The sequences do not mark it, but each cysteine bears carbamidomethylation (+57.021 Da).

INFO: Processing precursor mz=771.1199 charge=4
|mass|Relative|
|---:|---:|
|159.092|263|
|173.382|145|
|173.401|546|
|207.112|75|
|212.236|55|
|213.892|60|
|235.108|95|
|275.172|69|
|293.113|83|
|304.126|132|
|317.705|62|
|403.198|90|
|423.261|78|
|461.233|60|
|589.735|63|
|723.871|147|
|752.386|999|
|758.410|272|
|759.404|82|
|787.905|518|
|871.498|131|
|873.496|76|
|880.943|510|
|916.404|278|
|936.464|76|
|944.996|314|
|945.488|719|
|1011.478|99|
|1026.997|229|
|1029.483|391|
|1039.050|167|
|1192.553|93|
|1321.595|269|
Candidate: AN[Deamidated]GSIAN[Deamidated]ASGALYEWAGGYAFHLPTVADAGK (confidence 0.80)
Measured neutral mass: 3080.450 Da
What each peak is: 752.386 y15^2 | 787.905 y16^2 | 880.943 y17^2 | 1029.483 b12 | 916.404 b11 | 758.410 y8 | 1321.595 b14 | 159.092 imm. W | 1026.997 y19^2 | 723.871 y14^2 | 871.498 y9 | 1011.478 b12-H2O | 235.108 YA internal | 1192.553 b13 | 293.113 YE internal | 936.464 y18-H2O^2 | 207.112 YA-CO internal | 275.172 y3 | 461.233 y5

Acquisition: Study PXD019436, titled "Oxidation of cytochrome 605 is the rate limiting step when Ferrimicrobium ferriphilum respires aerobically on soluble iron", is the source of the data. Species sampled: Ferrimicrobium acidiphilum DSM 19497. Recorded for this sample: run type: fraction series; strain: DSM 19497; material: cells; fraction: basic reverse phase fraction 02. Digestion enzyme: trypsin. Instrument: Orbitrap Fusion; fragmentation: HCD.